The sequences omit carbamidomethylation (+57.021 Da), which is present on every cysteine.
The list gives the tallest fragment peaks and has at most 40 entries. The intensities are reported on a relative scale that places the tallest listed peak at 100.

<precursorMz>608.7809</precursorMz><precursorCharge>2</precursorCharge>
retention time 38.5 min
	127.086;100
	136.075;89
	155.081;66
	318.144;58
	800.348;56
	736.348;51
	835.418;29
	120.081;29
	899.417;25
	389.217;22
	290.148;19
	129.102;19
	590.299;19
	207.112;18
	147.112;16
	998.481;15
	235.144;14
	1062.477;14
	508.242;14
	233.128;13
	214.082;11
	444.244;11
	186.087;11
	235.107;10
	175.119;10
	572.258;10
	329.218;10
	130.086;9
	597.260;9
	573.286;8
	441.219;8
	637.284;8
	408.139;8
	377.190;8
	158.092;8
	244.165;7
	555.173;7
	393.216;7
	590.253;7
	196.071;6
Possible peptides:
1. GPYVYEDM(ox)VK 99%
PTMs: oxidation on M8; Molecular formula: C55H81N11O18S; Calculated monoisotopic mass: 1215.5482 Da; Matched intensity: 74%; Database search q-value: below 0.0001; Measured neutral mass: 1215.547 Da; Residues whose order the peaks leave open: G1-P2, M8-V9
Peak annotations: 127.086 = a_2, 129.102 = y_1-H2O, 130.086 = y_1-NH3, 136.075 = Imm-Y, 147.112 = y_1, 155.081 = b_2, 290.148 = a_3, 318.144 = b_3, 329.218 = y_3-CH4SO, 393.216 = y_3, 408.139 = internal YED, 444.244 = y_4-CH4SO, 508.242 = y_4, 555.173 = internal YEDM(ox), 573.286 = y_5-CH4SO, 637.284 = y_5, 736.348 = y_6-CH4SO, 800.348 = y_6, 835.418 = y_7-CH4SO, 899.417 = y_7, 998.481 = y_8-CH4SO, 1062.477 = y_8

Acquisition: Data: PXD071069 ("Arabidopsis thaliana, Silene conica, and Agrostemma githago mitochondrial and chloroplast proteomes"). Conditions of this sample: organism: Arabidopsis thaliana; strain: Col-0; material: purified chloroplasts from rosette leaves; time: about 9 weeks after sowing; medium: potting mix, short day (10 h light); extract: PreOmics iST lysis, S-trap tryptic digest. The digestion used trypsin. The fragmentation method was HCD, and the measurements were made on Q Exactive HF.